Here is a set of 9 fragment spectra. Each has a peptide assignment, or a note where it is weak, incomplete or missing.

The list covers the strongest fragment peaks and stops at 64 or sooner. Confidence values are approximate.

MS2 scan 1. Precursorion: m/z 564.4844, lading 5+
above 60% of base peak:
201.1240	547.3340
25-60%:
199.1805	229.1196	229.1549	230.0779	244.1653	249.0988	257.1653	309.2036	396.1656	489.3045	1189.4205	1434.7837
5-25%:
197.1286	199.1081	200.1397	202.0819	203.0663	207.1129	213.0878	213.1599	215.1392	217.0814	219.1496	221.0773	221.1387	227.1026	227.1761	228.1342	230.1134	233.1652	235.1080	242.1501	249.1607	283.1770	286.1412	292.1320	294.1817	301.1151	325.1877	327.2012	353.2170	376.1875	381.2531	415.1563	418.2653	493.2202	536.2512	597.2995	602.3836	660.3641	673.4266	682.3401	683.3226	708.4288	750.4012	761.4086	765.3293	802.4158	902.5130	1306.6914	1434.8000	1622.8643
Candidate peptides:
  NDANPETHAFVTSPEIVTALAIAGTLK, carrying a calcium ion in place of two protons (+37.947 Da) at an undetermined site | 0.40
Peak labels:
mz,ion
201.1240,y4-17^2+
489.3045,y5
1434.7837,y14
230.0779,b2
602.3836,y6
202.0819,a2
673.4266,y7
418.2653,y4
660.3641,y13-18^2+
1622.8643,y16
301.1151,b3
286.1412,TSP internal
242.1501,IAG internal
415.1563,b4
761.4086,y15^2+
230.1134,AGT internal

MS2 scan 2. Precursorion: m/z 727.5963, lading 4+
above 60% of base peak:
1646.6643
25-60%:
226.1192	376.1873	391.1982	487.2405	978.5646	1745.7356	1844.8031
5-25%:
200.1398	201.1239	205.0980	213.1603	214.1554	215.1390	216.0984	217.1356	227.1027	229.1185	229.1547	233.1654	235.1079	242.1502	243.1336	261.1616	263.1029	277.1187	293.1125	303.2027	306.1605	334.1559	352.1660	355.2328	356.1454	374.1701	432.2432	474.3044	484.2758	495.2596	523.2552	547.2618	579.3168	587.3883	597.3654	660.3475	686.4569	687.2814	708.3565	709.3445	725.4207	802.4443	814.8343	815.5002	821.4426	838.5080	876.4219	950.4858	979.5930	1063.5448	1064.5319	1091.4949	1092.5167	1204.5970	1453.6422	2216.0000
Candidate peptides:
  GSVTYIAPPGNYDASDVVLELEFEGVK plus a calcium ion in place of two protons (+37.947 Da), site not determined | 0.40
Peak labels:
mz,ion
1646.6643,b16
1745.7356,b17
1844.8031,b18
226.1192,b3-18
821.4426,y7
950.4858,y8
708.3565,y6
579.3168,y5
229.1547,y2-17
303.2027,y3
2216.0000,y20
432.2432,y4

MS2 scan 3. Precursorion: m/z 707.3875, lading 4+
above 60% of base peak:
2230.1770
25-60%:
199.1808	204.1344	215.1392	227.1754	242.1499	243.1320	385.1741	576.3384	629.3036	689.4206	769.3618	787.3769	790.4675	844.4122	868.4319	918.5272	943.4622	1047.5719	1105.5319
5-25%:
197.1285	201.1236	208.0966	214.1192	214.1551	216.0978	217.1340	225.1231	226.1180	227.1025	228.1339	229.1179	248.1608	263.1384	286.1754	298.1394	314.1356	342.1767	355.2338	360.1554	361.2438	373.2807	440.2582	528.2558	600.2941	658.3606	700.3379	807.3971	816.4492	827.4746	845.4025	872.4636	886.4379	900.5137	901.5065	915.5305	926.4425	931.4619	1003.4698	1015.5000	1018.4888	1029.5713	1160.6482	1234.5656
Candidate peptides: no peptide assigned

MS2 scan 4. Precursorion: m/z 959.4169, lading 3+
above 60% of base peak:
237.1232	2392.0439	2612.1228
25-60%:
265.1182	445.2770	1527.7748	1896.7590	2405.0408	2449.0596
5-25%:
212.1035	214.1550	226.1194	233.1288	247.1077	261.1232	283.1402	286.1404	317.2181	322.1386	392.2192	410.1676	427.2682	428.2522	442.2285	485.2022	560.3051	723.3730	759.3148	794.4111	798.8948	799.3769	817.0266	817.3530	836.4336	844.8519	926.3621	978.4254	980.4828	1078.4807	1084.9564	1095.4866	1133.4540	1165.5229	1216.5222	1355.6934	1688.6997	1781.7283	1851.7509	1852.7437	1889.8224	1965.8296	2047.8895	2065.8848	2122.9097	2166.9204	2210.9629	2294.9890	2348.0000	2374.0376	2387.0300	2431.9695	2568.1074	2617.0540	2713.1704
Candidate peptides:
  YTYGPGATTIYPAAGGSDDWAYDQGIK with a calcium ion in place of two protons (+37.947 Da) (unlocalised) | 0.90
Peak labels:
mz,ion
2392.0439,y23
2612.1228,y25
237.1232,a2
2449.0596,y24
265.1182,b2
445.2770,y4
1896.7590,b19
247.1077,b2-18
980.4828,y8
428.2522,y4-17
2166.9204,y20
283.1402,GPGA internal
1688.6997,y16
2431.9695,b23
2065.8848,y19
261.1232,YP internal
233.1288,YP-28 internal
2617.0540,b25
1216.5222,y24-17^2+
2294.9890,y22
317.2181,y3
560.3051,y5
410.1676,b3-18
844.8519,y16^2+
794.4111,y7
2374.0376,y23-18
817.0266,y24^3+
226.1194,PGA internal
2713.1704,y26
427.2682,y4-18
1133.4540,y9
723.3730,y6
322.1386,TYG internal
485.2022,b4
212.1035,GPG internal
1851.7509,y17

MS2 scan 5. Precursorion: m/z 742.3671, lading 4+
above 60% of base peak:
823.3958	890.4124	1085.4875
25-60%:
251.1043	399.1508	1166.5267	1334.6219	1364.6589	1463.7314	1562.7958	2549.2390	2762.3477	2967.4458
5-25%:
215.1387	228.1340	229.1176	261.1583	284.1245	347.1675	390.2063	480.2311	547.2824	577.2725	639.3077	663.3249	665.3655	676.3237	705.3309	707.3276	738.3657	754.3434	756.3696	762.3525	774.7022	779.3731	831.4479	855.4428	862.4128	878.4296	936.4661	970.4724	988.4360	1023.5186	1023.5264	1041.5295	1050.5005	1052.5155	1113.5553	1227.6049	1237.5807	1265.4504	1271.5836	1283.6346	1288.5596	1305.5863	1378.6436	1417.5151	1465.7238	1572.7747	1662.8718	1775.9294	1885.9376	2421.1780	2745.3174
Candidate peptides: unknown

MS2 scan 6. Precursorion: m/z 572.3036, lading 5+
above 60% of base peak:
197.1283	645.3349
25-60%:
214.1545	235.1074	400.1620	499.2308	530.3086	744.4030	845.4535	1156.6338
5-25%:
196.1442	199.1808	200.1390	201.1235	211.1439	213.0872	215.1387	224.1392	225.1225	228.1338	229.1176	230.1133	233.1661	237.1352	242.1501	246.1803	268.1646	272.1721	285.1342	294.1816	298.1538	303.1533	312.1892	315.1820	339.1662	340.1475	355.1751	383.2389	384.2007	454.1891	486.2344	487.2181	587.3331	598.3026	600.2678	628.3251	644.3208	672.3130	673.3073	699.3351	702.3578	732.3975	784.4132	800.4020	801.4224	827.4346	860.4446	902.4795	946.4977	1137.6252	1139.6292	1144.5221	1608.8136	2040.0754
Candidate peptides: none found

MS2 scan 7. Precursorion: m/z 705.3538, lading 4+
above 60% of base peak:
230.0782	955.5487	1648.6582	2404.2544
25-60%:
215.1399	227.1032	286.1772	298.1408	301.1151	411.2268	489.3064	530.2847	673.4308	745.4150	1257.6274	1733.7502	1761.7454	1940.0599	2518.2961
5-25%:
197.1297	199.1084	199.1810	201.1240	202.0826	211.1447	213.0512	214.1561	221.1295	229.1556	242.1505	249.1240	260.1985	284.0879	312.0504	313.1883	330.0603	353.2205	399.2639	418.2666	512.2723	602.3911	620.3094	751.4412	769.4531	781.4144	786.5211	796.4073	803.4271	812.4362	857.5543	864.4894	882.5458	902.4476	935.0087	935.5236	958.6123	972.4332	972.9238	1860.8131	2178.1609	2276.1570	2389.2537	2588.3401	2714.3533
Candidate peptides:
  NDANPETHAFVTSPEIVTALAIAGTLK, carrying a calcium ion in place of two protons (+37.947 Da) at an undetermined site | 0.90
Peak labels:
mz,ion
1648.6582,b15
2404.2544,y23
230.0782,b2
286.1772,TAL internal
673.4308,y7
2518.2961,y24
215.1399,TL internal
227.1032,PE internal
1761.7454,b16
301.1151,b3
1940.0599,y19
1733.7502,a16
489.3064,y5
602.3911,y6
786.5211,y8
202.0826,a2
201.1240,y4-17^2+
2178.1609,y21
418.2666,y4
1860.8131,b17
803.4271,y16-17^2+
935.0087,y18^2+
197.1297,TL-18 internal
242.1505,IAG internal
857.5543,y9
972.9238,b18-17^2+
260.1985,y2
284.0879,b3-17
313.1883,AIAG internal
199.1084,PE-28 internal
213.0512,b2-17
972.4332,b18-18^2+

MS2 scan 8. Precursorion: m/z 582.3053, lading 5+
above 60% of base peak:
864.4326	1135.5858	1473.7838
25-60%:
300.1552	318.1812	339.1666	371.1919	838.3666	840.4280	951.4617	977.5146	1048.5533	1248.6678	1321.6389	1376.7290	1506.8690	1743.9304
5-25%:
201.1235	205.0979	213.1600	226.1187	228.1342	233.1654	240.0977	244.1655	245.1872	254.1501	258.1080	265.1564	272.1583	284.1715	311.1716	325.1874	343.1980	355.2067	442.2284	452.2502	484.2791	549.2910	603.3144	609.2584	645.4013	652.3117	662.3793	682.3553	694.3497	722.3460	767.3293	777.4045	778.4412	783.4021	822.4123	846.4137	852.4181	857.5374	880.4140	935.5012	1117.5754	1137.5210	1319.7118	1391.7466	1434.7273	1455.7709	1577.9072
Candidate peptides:
  IADALASAAGHLDDLPGALSALSDLH[Carbamidomethyl]AHK | 0.85
Peak labels:
mz,ion
1135.5858,y10
1473.7838,y14
864.4326,y7
977.5146,y8
1321.6389,b14
1048.5533,y9
1376.7290,y13
1248.6678,y11
371.1919,b4
300.1552,b3
226.1187,PGA internal
549.2910,y4
201.1235,LS internal
258.1080,ADA internal
272.1583,a3
1117.5754,y10-18
1434.7273,b15
777.4045,y6
1455.7709,y14-18
662.3793,y5
343.1980,a4
484.2791,b5
1319.7118,y12
652.3117,b14-18^2+
846.4137,y7-18
355.2067,y3
284.1715,y2

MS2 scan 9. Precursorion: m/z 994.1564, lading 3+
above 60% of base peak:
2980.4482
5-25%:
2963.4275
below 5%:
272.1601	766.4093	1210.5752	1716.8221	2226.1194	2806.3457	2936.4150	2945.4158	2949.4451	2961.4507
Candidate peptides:
  GFGGVQVSPPNENIVVHNPSRPWWER, carrying a sodium ion in place of a proton (+21.982 Da) at an undetermined site | 0.35
Peak labels:
mz,ion
2980.4482,p
2806.3457,b25
1210.5752,y9-17

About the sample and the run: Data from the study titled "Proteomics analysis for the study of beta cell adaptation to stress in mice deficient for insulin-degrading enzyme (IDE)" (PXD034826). Sample: Mus musculus. The study asks how deficiency of insulin-degrading enzyme (IDE) affects protein homeostasis and the unfolded protein response in pancreatic beta cells. Islets from three IDE knockout and three wild-type non-obese diabetic (NOD) mice were compared by label-free proteomics, each sample injected three times. Peptides were produced with trypsin as the protease. What were the spectra measured on? timsTOF. Fragments with a clear isotope pattern were recalculated as singly charged ions.